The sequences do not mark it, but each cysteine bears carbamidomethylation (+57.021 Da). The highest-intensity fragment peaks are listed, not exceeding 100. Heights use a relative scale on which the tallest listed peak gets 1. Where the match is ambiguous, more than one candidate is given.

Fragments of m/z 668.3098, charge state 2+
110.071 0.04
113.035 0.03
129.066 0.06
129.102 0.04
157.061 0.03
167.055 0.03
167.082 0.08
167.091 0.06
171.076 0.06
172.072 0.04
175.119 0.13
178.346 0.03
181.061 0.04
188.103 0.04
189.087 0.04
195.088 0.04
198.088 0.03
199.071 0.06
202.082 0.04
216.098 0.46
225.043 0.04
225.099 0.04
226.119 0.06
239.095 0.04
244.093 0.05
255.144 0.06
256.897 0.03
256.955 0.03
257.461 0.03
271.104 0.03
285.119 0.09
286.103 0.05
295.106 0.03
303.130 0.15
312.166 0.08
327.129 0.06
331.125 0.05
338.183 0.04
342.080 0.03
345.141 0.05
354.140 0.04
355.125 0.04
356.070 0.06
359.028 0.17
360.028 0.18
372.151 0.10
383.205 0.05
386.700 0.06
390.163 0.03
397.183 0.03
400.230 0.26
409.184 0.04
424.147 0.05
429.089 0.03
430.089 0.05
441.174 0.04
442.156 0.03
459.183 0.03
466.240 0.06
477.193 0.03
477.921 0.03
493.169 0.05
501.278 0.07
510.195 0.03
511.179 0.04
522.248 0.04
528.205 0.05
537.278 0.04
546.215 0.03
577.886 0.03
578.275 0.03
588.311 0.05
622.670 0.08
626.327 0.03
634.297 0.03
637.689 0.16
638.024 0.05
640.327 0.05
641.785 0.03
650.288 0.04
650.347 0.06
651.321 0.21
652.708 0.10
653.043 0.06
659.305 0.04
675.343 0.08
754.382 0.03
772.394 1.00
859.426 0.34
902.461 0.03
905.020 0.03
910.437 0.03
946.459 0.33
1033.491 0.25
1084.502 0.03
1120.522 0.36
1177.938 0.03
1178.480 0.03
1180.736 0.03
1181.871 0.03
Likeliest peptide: TNSSSSPSSTPQR
Certainty: secure, 99%
Also possible: none close
Formula: C51H86N18O24; Calculated monoisotopic mass: 1334.6062 Da; Explained intensity: 56%; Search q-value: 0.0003; Protein match: non-specific serine/threonine protein kinase (A0A0F7SIY6); Position in protein: 35-47; Residues whose order the peaks leave open: T1-N2, P11-Q12
Fragment matches: 175.119 y1; 400.230 y3; 501.278 y4; 588.311 y5; 675.343 y6; 772.394 y7; 386.700 y7++; 859.426 y8; 946.459 y9; 1033.491 y10; 1120.522 y11; 216.098 b2; 303.130 b3; 390.163 b4; 477.193 b5; 383.205 y3-NH3; 754.382 y7-H2O; 198.088 b2-H2O; 199.071 b2-NH3; 285.119 b3-H2O; 286.103 b3-NH3; 372.151 b4-H2O; 459.183 b5-H2O; 546.215 b6-H2O; 188.103 a2; 659.305 p-H2O++; 171.076 ST-H2O internal; 189.087 ST internal; 202.082 NS internal; 226.119 PQ internal

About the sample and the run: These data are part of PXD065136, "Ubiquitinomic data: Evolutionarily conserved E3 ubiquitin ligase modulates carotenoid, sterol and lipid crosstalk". The sample was prepared from Phaffia rhodozyma. The sample: strain: CBS 6938; material: cells; time: 12 h culture; extract: K-ε-GG ubiquitin remnant peptide enrichment. The sample was digested using trypsin. MS/MS on Q Exactive HF-X, fragmentation by HCD.